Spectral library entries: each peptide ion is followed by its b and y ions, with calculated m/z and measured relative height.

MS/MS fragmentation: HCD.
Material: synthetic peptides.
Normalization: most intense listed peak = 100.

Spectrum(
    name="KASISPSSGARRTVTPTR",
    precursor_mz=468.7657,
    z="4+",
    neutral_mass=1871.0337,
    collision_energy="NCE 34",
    ms2=[(175.119, 6.00, "y1"), (200.139, 2.00, "b2"), (373.219, 1.00, "y3"), (462.592, 10.00, "y13^3+"), (491.602, 17.00, "y14^3+"), (529.297, 10.00, "y15^3+"), (558.308, 73.00, "y16^3+"), (581.987, 100.00, "y17^3+"), (601.342, 1.00, "y11^2+"), (671.372, 2.00, "b7"), (674.383, 1.00, "y6"), (693.384, 8.00, "y13^2+"), (736.900, 8.00, "y14^2+")]
)

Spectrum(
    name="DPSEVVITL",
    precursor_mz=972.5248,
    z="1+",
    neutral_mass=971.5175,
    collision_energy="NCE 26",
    ms2=[(213.087, 1.00, "b2"), (233.150, 3.00, "y2"), (300.119, 2.00, "b3"), (346.234, 2.00, "y3"), (429.162, 20.00, "b4"), (445.302, 1.00, "y4"), (528.230, 62.01, "b5"), (627.298, 100.00, "b6"), (740.383, 45.00, "b7"), (841.430, 17.00, "b8")]
)

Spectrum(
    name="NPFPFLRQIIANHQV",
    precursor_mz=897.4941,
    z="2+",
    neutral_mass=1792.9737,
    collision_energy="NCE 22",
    ms2=[(246.145, 8.00, "y2"), (359.171, 11.00, "b3"), (383.204, 13.00, "y3"), (497.247, 10.00, "y4"), (568.284, 16.00, "y5"), (681.368, 10.00, "y6"), (718.412, 12.00, "y12^2+"), (774.925, 42.99, "b13^2+"), (791.946, 28.00, "y13^2+"), (838.955, 100.00, "b14^2+"), (840.473, 8.00, "y14^2+"), (1113.620, 9.00, "b9"), (1226.704, 16.00, "b10"), (1297.742, 10.00, "b11"), (1411.784, 8.00, "b12"), (1548.843, 9.00, "b13")]
)

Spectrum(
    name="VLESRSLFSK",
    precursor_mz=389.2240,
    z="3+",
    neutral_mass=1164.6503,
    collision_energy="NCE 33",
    ms2=[(147.113, 83.01, "y1"), (213.160, 14.00, "b2"), (234.145, 100.00, "y2"), (381.213, 22.00, "y3"), (412.735, 42.99, "y7^2+"), (477.256, 68.99, "y8^2+"), (494.297, 4.00, "y4"), (533.798, 77.00, "y9^2+"), (581.329, 9.00, "y5"), (737.430, 3.00, "y6"), (824.462, 33.01, "y7"), (953.505, 24.00, "y8")]
)

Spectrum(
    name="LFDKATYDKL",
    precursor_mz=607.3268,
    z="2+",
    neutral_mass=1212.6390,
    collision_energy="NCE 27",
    ms2=[(132.102, 13.00, "y1"), (260.197, 40.99, "y2"), (261.160, 37.99, "b2"), (375.224, 11.00, "y3"), (376.187, 26.00, "b3"), (419.737, 7.00, "y7^2+"), (477.251, 16.00, "y8^2+"), (504.282, 11.00, "b4"), (538.287, 8.00, "y4"), (541.779, 45.00, "b9^2+"), (550.785, 100.00, "y9^2+"), (575.319, 18.99, "b5"), (639.335, 20.00, "y5"), (676.366, 17.00, "b6"), (710.372, 28.00, "y6"), (838.467, 21.00, "y7"), (839.430, 18.99, "b7"), (953.494, 81.98, "y8"), (954.457, 95.02, "b8"), (1082.552, 9.00, "b9"), (1100.562, 30.00, "y9")]
)

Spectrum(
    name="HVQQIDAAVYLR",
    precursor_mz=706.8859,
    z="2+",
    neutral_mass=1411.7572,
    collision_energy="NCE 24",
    ms2=[(237.135, 100.00, "b2"), (365.193, 9.09, "b3"), (606.336, 9.09, "b5"), (692.409, 18.18, "y6"), (807.436, 18.18, "y7"), (1048.579, 9.09, "y9"), (1176.637, 54.54, "y10")]
)

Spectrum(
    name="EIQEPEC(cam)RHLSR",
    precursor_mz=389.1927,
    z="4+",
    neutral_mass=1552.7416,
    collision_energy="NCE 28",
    ms2=[(175.119, 9.33, "y1"), (256.651, 2.67, "y4^2+"), (262.151, 5.33, "y2"), (276.813, 5.33, "y6^3+"), (334.701, 4.00, "y5^2+"), (352.179, 100.00, "y8^3+"), (375.235, 9.33, "y3"), (395.193, 1.33, "y9^3+"), (414.716, 38.67, "y6^2+"), (437.879, 2.67, "y10^3+"), (479.238, 29.32, "y7^2+"), (512.294, 4.00, "y4"), (527.764, 100.00, "y8^2+"), (592.285, 5.33, "y9^2+"), (656.315, 2.67, "y10^2+")]
)

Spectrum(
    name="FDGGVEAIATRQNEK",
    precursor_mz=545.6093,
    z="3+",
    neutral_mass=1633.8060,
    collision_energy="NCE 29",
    ms2=[(147.113, 15.00, "y1"), (263.103, 25.00, "b2"), (276.155, 6.00, "y2"), (320.124, 3.00, "b3"), (377.146, 3.00, "b4"), (423.725, 3.00, "y7^2+"), (480.267, 6.00, "y8^2+"), (515.786, 15.00, "y9^2+"), (518.257, 3.00, "y4"), (580.307, 33.01, "y10^2+"), (629.841, 13.00, "y11^2+"), (658.352, 13.00, "y12^2+"), (674.358, 3.00, "y5"), (686.863, 100.00, "y13^2+"), (744.376, 62.01, "y14^2+"), (775.406, 8.00, "y6"), (846.443, 23.00, "y7"), (959.527, 11.00, "y8"), (1030.564, 10.00, "y9"), (1159.607, 6.00, "y10")]
)

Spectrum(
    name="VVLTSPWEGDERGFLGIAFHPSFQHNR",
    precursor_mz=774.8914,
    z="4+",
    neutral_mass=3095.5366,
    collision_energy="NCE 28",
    ms2=[(175.119, 7.57, "y1"), (199.144, 80.32, "b2"), (312.228, 18.18, "b3"), (413.276, 10.61, "b4"), (443.220, 15.15, "y7^2+"), (500.308, 1.52, "b5"), (511.749, 12.12, "y8^2+"), (554.279, 1.52, "y4"), (585.284, 4.54, "y9^2+"), (620.802, 3.03, "y10^2+"), (671.678, 10.61, "y17^3+"), (677.344, 3.03, "y11^2+"), (701.348, 3.03, "y5"), (705.855, 6.06, "y12^2+"), (729.028, 6.06, "y19^3+"), (762.397, 3.03, "y13^2+"), (770.395, 6.06, "b21^3+"), (772.042, 6.06, "y20^3+"), (788.380, 4.54, "y6"), (834.068, 7.57, "y21^3+"), (864.442, 3.03, "y15^2+"), (866.419, 81.84, "y22^3+"), (885.433, 65.14, "y7"), (895.430, 54.54, "y23^3+"), (929.112, 72.71, "y24^3+"), (966.807, 100.00, "y25^3+"), (969.504, 1.52, "b9"), (999.830, 4.54, "y26^3+"), (1007.014, 6.06, "y17^2+"), (1022.492, 7.57, "y8"), (1093.038, 3.03, "y19^2+"), (1169.560, 4.54, "y9"), (1240.597, 1.52, "y10"), (1299.125, 3.03, "y22^2+")]
)